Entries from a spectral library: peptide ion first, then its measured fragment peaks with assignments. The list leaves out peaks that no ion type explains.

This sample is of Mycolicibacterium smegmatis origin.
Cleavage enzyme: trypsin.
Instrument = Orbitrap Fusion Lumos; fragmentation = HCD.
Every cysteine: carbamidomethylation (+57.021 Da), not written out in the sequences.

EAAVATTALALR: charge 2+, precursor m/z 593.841
m=173.0911 i=27 = a_2
m=175.1182 i=18 = y_1
m=201.0862 i=25 = b_2
m=272.1228 i=44 = b_3
m=343.1956 i=12 = a_4
m=353.1792 i=12 = b_4-H2O
m=371.1914 i=12 = b_4
m=644.4057 i=27 = y_6
m=745.4534 i=68 = y_7
m=816.4903 i=100 = y_8
m=915.5549 i=22 = y_9
m=986.5950 i=8 = y_10
Probability: 99%